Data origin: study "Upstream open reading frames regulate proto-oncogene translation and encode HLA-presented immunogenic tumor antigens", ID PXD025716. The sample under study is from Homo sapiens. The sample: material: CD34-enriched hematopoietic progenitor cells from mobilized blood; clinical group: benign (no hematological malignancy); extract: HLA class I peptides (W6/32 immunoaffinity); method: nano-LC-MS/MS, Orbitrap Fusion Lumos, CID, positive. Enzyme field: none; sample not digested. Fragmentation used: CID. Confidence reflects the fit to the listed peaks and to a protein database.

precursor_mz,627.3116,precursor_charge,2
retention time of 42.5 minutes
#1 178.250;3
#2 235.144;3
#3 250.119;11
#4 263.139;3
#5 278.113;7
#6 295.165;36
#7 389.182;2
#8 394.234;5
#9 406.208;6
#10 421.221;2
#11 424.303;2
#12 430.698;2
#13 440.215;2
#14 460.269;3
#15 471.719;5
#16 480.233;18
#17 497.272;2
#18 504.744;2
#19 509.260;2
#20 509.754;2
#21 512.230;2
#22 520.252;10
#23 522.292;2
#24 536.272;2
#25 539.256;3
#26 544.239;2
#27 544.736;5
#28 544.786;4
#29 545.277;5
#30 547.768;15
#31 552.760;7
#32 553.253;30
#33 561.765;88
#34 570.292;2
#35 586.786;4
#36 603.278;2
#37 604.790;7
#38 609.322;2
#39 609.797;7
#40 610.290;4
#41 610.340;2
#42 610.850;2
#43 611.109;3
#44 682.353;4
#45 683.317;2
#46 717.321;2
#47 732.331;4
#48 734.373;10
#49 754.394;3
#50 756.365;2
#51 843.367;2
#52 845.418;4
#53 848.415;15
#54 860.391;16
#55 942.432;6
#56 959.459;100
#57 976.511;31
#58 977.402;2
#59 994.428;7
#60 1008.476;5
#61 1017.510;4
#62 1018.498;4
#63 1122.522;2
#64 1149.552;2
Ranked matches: {"NYKNPDQVYL": "confident, 99%"}
Modified residues: none
Molecular formula: C57H84N14O18
Calculated monoisotopic mass: 1252.6088 Da
Mass error: -0.1 ppm
Explained intensity: 77%
Bond coverage: 8 of 9
Precursor neutral mass: 1252.609 Da
Residues the ladder does not order: P5-D6
Ions assigned:
#1 178.250;3 [?]
#2 235.144;3 [internal-VY-CO]
#3 250.119;11 [a2]
#4 263.139;3 [internal-VY]
#5 278.113;7 [b2]
#6 295.165;36 [y2]
#7 389.182;2 [b3-NH3]
#8 394.234;5 [y3]
#9 406.208;6 [b3]
#10 421.221;2 [?]
#11 424.303;2 [?]
#12 430.698;2 [b7²⁺]
#13 440.215;2 [internal-PDQV]
#14 460.269;3 [?]
#15 471.719;5 [b8-NH3²⁺]
#16 480.233;18 [b8²⁺]
#17 497.272;2 [?]
#18 504.744;2 [?]
#19 509.260;2 [?]
#20 509.754;2 [?]
#21 512.230;2 [?]
#22 520.252;10 [b4]
#23 522.292;2 [y4]
#24 536.272;2 [?]
#25 539.256;3 [?]
#26 544.239;2 [?]
#27 544.736;5 [?]
#28 544.786;4 [?]
#29 545.277;5 [?]
#30 547.768;15 [?]
#31 552.760;7 [b9-H2O²⁺]
#32 553.253;30 [b9-NH3²⁺]
#33 561.765;88 [b9²⁺]
#34 570.292;2 [y9²⁺]
#35 586.786;4 [?]
#36 603.278;2 [internal-PDQVY]
#37 604.790;7 [?]
#38 609.322;2 [?]
#39 609.797;7 [?]
#40 610.290;4 [?]
#41 610.340;2 [?]
#42 610.850;2 [?]
#43 611.109;3 [?]
#44 682.353;4 [?]
#45 683.317;2 [?]
#46 717.321;2 [?]
#47 732.331;4 [b6]
#48 734.373;10 [y6]
#49 754.394;3 [?]
#50 756.365;2 [?]
#51 843.367;2 [b7-NH3]
#52 845.418;4 [?]
#53 848.415;15 [y7]
#54 860.391;16 [b7]
#55 942.432;6 [b8-NH3]
#56 959.459;100 [b8]
#57 976.511;31 [y8]
#58 977.402;2 [?]
#59 994.428;7 [?]
#60 1008.476;5 [?]
#61 1017.510;4 [?]
#62 1018.498;4 [?]
#63 1122.522;2 [b9]
#64 1149.552;2 [?]